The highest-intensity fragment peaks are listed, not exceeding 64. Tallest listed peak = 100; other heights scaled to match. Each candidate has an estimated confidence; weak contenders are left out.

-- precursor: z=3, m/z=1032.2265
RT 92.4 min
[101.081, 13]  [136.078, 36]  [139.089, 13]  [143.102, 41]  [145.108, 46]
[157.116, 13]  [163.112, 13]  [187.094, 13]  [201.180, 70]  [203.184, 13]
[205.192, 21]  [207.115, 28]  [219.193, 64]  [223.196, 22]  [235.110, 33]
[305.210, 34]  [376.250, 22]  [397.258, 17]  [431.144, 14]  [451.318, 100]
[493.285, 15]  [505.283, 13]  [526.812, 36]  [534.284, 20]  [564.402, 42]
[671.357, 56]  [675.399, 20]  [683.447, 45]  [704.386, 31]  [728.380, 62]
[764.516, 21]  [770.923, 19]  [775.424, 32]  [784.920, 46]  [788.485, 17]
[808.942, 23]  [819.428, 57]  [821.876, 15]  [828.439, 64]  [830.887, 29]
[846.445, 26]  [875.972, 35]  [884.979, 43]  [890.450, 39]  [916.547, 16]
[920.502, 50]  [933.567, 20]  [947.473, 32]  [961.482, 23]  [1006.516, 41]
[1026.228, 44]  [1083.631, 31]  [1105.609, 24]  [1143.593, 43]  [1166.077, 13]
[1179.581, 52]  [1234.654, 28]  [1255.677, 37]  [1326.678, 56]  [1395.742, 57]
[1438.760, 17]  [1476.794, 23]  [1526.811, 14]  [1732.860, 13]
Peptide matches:
1) [+304.2054]-AEK[+304.2054]DSSDNLSLAGDGFDTVIK[+304.2054]: secure
Modified residues: an iTRAQ 8-plex tag on the N-terminus, an iTRAQ 8-plex tag on K3 and an iTRAQ 8-plex tag on K21 | Molecular formula: C113[13C]21H220N33[15N]3O46 | Mass error: -0.7 ppm | Precursor neutral mass: 3093.658 Da
Interpreted peaks:
* 305.210 = intact tag
* 376.250 = b1+
* 451.318 = y1+
* 526.812 = b4++
* 564.402 = y2+
* 671.357 = b7++
* 728.380 = b8++
* 764.516 = y4+
* 784.920 = b9++
* 819.428 = b10-H2O++
* 828.439 = b10++
* 875.972 = b11-H2O++
* 884.979 = b11++
* 920.502 = b12++
* 1006.516 = b14++
* 1026.228 = p-H2O+++
* 1083.631 = y7+
* 1166.077 = b17++
* 1255.677 = y9+

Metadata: Species listed for the study: Lupinus albus and Lupinus mutabilis. Conditions of this sample: material: embryonic axes; time: 96 h in vitro culture; medium: Heller medium. The proteins underwent trypsin digestion. Instrument of acquisition: Q Exactive.